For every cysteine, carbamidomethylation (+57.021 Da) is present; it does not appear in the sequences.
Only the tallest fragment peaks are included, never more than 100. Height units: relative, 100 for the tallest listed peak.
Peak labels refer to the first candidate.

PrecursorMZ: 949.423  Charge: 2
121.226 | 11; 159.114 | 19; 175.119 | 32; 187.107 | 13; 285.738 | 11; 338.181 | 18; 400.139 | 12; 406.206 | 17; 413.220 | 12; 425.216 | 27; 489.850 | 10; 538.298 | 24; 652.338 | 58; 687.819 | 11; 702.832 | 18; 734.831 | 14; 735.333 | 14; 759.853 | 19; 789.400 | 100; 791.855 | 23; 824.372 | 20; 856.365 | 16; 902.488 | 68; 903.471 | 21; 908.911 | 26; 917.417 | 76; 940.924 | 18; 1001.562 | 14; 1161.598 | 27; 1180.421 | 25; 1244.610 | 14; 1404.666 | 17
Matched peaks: y1 +R 175.119, y2 +Y 338.181, y3 +S 425.216, y4 +L 538.298, y5 +N 652.338, y6 +H 789.400, y7 +L 902.488, y8 +V 1001.562, y9 +C 1161.598, y11(2+) +CM[Oxidation] 734.831, y12(2+) +N 791.855, y13(2+) +E 856.365, b2 +SV 187.107, y11-CH4SO(2+) 702.832, y12-CH4SO(2+) 759.853, y13-CH4SO(2+) 824.372, a2 159.114, precursor-CH4SO(2+) 917.417, precursor-NH3(2+) 940.924, y11(2+) M+1 735.333
Call: SVENCM[Oxidation]CVLHNLSYR (confident, 99%)
Mods: oxidation on M6
Share of listed intensity explained: 77%
Backbone bonds with an ion: 12 of 14
Protein: Plakophilin-1 (PKP1, Q13835)
Location: 471-485
Organism: Homo sapiens
Neutral mass: 1896.831 Da
Residues the ladder does not order: S1-V2, C5-M6

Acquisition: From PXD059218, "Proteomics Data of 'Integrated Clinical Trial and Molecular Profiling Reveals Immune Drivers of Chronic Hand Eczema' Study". Sampled organism(s): Homo sapiens. Sample details: material: skin. The protease here was trypsin. These are HCD spectra acquired on Orbitrap Exploris 480.